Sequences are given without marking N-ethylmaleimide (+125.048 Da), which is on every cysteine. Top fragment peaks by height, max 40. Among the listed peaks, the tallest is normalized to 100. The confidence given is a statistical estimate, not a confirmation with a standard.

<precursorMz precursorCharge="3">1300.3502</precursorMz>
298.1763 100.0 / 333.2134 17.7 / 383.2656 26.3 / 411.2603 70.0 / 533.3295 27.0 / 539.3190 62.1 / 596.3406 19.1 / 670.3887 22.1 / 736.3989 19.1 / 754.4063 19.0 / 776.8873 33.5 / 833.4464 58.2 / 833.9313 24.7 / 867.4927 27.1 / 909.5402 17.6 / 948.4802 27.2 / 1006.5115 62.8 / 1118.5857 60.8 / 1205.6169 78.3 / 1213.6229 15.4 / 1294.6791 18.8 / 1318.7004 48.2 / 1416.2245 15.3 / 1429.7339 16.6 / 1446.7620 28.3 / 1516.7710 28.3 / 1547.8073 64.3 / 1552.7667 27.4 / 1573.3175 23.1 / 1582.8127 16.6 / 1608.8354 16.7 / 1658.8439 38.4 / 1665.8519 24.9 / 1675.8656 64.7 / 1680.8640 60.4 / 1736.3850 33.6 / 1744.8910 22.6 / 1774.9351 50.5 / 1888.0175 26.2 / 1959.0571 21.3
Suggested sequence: SPLLQGSALNCTLELFQALVQTQLSGLDYHSLVSK, 99%
Mods: only the fixed ones; Molecular formula: C174H280N44O55S; Calculated monoisotopic mass: 3898.0186 Da; Error: +2.6 ppm; Matched intensity: 87%; Bond coverage: 23 of 34; From protein: Cullin-associated NEDD8-dissociated protein 1 (Cand1, Q9VKY2); Neutral mass: 3898.029 Da; Residues the ladder does not order: S1-L3, N10-E14, F16-Q17, G26-L27, S31-L32, V33-K35
Explained peaks:
298.18 → b3
1205.62 → y11
411.26 → b4
1675.87 → y15
1547.81 → y14
539.32 → b5
1118.59 → y10
1680.86 → y30 2+
833.45 → y7
1774.94 → y16
1318.70 → y12
1658.84 → y15-NH3
1736.39 → y31-NH3 2+
1516.77 → y26 2+
1446.76 → y13
1552.77 → b14
948.48 → y8
867.49 → b9
533.33 → y5
383.27 → a4
1888.02 → y17
1665.85 → b15
1573.32 → y27 2+
1744.89 → y31 2+
670.39 → y6
1959.06 → y18
736.40 → b8-H2O
596.34 → b6
754.41 → b8
1294.68 → precursor-NH3 3+
333.21 → y3
1608.84 → y28 2+
1429.73 → y13-NH3

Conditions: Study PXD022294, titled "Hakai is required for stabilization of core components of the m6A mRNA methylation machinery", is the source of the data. Material from Drosophila melanogaster was analysed. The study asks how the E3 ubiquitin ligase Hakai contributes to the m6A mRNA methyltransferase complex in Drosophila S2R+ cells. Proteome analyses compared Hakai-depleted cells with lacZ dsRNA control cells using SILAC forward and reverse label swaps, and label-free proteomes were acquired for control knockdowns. The sample: strain: S2R+; material: cells; genotype: control knockdown (lacZ dsRNA). Digestion of the proteins employed trypsin. Precursors were fragmented using HCD; instrument: Q Exactive Plus.